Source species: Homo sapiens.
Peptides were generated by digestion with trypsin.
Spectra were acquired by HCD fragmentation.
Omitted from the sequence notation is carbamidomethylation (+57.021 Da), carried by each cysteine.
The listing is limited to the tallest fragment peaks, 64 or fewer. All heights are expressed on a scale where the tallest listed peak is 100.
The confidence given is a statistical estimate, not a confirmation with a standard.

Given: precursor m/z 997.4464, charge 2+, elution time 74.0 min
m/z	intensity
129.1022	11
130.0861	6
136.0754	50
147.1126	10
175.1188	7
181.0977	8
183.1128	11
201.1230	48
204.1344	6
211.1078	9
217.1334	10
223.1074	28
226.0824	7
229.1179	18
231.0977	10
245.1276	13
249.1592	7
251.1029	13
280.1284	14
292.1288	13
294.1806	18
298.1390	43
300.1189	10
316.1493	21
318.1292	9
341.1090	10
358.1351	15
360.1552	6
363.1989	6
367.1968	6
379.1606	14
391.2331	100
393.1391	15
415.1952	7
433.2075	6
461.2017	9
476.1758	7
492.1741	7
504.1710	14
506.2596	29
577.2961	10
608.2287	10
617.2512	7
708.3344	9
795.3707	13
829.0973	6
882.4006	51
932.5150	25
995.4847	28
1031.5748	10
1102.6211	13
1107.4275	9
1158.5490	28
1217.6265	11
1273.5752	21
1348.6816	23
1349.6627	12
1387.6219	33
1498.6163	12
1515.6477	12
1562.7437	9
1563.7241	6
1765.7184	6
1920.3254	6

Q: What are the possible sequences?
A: {"EVSYQNDYISSMADPFK": 0.99}

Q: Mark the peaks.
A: {"y1-H2O": 129.1022, "y1-NH3": 130.0861, "imm(Y)": 136.0754, "y1": 147.1126, "a2": 201.1230, "b2-H2O": 211.1078, "internal-PF-CO": 217.1334, "internal-SY-CO": 223.1074, "b2": 229.1179, "internal-PF": 245.1276, "internal-SY": 251.1029, "internal-YQ": 292.1288, "y2": 294.1806, "b3-H2O": 298.1390, "b3": 316.1493, "internal-QND": 358.1351, "internal-DPF": 360.1552, "internal-SYQ": 379.1606, "y3": 391.2331, "internal-NDY": 393.1391, "b4-H2O": 461.2017, "y4": 506.2596, "y5": 577.2961, "y6": 708.3344, "y7": 795.3707, "y8": 882.4006, "y9": 995.4847, "y10": 1158.5490, "y11": 1273.5752, "y12": 1387.6219}

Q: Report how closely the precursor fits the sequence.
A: Calculated m/z 997.4460 implies an error of +0.4 ppm.

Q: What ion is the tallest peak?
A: Peak at m/z 391.2331, assigned y3: the last 3 residues (PFK), charge 1+.

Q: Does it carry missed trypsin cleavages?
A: Missed cleavages: none.